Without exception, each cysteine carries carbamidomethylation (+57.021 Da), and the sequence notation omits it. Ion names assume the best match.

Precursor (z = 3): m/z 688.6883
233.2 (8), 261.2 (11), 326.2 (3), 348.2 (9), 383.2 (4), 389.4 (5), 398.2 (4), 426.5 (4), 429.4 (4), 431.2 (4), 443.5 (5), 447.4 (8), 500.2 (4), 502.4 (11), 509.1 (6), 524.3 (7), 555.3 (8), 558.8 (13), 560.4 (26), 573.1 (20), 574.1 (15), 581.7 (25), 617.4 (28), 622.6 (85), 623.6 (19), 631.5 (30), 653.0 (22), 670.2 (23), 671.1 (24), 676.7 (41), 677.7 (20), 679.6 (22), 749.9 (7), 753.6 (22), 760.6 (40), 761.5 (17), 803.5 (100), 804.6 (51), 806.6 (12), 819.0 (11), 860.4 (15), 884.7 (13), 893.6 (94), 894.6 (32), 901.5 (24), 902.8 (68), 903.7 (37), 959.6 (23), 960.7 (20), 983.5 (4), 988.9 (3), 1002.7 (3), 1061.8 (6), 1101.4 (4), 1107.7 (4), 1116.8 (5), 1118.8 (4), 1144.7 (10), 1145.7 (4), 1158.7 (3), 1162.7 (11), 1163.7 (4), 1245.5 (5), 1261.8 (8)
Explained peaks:
m/z 233.2: a(2)+
m/z 261.2: b(2)+
m/z 348.2: b(3)+
m/z 429.4: y(4)-NH3+
m/z 502.4: y(10)++
m/z 573.1: b(11)-H2O++
m/z 581.7: b(11)++
m/z 622.6: b(12)-H2O++
m/z 631.5: y(6)+
m/z 653.0: y(13)++
m/z 760.6: b(7)+
m/z 761.5: b(7)+ isotope
m/z 803.5: y(8)+
m/z 804.6: y(8)+ isotope
m/z 860.4: b(17)++
m/z 884.7: y(9)-H2O+
m/z 893.6: y(18)-H2O++
m/z 902.8: y(18)++ or y(9)+
m/z 1061.8: b(10)+
m/z 1118.8: y(11)+
m/z 1144.7: b(11)-H2O+
m/z 1145.7: b(11)-H2O+ isotope
m/z 1162.7: b(11)+
m/z 1163.7: b(11)+ isotope
m/z 1261.8: b(12)+
Peptide matches:
1) FISPSEVSVDTVDGANTVVK | 90%
Calculated monoisotopic mass: 2063.0423 Da
Precursor error: +0.4 ppm
Explained intensity: 57%
Bonds covered: 9 of 19
Protein: Dihydrolipoyl dehydrogenase (D5086_0000157940, A0A4U5PZF4)
Neutral mass: 2063.043 Da

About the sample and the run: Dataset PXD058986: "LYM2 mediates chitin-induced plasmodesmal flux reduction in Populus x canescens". Sample from Populus tremula x Populus alba. Protease used: trypsin. Instrument | LTQ Orbitrap Velos. Fragments were measured at unit resolution, so match them within 0.5 m/z.